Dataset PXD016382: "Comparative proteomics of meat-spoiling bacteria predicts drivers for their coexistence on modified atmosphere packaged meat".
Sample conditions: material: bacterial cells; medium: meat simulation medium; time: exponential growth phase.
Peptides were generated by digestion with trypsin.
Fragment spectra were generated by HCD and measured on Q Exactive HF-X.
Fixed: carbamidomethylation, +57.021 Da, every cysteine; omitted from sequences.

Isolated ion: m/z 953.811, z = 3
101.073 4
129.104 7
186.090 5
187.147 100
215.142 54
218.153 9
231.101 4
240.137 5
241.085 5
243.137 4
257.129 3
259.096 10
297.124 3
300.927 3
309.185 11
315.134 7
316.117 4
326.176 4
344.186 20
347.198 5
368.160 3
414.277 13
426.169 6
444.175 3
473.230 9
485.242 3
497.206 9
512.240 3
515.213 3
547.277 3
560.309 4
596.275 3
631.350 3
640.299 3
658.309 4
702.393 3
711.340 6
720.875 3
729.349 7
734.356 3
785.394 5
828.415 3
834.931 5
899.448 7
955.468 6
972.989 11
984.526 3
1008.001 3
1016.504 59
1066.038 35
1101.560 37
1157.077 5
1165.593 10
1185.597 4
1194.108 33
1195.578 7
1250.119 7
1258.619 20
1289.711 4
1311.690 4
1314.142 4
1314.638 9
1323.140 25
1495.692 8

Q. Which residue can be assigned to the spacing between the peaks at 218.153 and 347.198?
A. The gap amounts to 129.045; the matching residue is glutamate (E) at residue mass 129.043.

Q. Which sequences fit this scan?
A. TLEEGQAVSFEVEEGNRGPQAANVEKA
Confidence in the match: 99%

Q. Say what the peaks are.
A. 101.073 = imm Q | 186.090 = internal GQ | 187.147 = a2+ | 215.142 = b2+ | 218.153 = y2+ | 231.101 = internal EE-CO | 241.085 = internal EE-H2O | 243.137 = internal LE | 257.129 = internal GQA | 259.096 = internal EE | 297.124 = internal EGQ-H2O | 315.134 = internal EGQ | 316.117 = internal EEG | 326.176 = b3-H2O+ | 344.186 = b3+ | 347.198 = y3+ | 444.175 = internal EEGQ | 473.230 = b4+ | 512.240 = b5-H2O+ | 560.309 = y5+ | 631.350 = y6+ | 640.299 = b6-H2O+ | 658.309 = b6+ | 702.393 = y7+ | 711.340 = b7-H2O+ | 720.875 = y14++ | 729.349 = b7+ | 785.394 = y15++ | 828.415 = b8+ | 834.931 = y16++ | 899.448 = y17++ | 972.989 = y18++ | 984.526 = y10+ | 1008.001 = y19-NH3++ | 1016.504 = y19++ | 1066.038 = y20++ | 1101.560 = y21++ | 1157.077 = y22-NH3++ | 1165.593 = y22++ | 1185.597 = y23-NH3++ | 1194.108 = y23++ | 1250.119 = y24-NH3++ | 1258.619 = y24++ | 1311.690 = y13+ | 1314.142 = y25-H2O++ | 1314.638 = y25-NH3++ | 1323.140 = y25++